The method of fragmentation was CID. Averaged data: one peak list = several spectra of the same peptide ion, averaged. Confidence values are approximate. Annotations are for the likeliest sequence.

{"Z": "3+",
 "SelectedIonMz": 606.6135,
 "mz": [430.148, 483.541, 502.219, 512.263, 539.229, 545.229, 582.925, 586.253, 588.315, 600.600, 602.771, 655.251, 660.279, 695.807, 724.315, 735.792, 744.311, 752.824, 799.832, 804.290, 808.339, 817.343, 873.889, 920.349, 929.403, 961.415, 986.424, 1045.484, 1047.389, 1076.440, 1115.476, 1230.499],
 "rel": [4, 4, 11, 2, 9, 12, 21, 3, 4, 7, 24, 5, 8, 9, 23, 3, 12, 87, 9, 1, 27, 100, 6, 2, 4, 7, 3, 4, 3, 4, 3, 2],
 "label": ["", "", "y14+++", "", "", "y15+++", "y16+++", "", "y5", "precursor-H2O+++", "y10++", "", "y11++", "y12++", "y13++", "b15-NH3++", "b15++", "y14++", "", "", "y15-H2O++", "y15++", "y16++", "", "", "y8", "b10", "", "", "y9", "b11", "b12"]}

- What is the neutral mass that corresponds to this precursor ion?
  1816.819 Da, calculated as (m/z − 1.00728) × 3.

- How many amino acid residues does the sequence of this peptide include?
  Its length is 17 residues.

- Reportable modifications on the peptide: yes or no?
  Negative.

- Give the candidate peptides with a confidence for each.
  ALEGGADKDEEDAEGRR
Reliability: 0.99